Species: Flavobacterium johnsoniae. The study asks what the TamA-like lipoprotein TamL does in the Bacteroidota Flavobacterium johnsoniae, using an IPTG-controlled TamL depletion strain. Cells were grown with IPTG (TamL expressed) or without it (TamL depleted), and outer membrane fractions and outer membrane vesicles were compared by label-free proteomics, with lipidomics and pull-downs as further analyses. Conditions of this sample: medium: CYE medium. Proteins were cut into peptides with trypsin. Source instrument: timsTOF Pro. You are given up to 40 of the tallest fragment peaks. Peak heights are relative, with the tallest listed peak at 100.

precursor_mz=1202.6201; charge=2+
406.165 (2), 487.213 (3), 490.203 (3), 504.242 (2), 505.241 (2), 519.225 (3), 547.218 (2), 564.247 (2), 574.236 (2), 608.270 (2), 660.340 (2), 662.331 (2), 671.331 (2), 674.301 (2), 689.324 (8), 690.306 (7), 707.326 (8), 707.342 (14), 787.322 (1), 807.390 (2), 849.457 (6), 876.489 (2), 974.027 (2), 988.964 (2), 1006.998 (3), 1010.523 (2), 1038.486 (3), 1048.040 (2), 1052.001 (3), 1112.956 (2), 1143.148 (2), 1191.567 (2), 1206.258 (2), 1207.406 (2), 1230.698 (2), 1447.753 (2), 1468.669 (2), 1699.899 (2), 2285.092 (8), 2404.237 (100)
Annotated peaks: 2404.24 is precursor, 707.34 is b7, 689.32 is b7-H2O, 690.31 is b7-NH3, 849.46 is y17^2, 490.20 is b5-NH3, 608.27 is b6, 406.17 is b4
Interpretation: ANGYTTVPPQNSAEVSTLIGGTVK
Confidence: 60%
Other possibilities: something else - 40%
Measured neutral mass: 2403.226 Da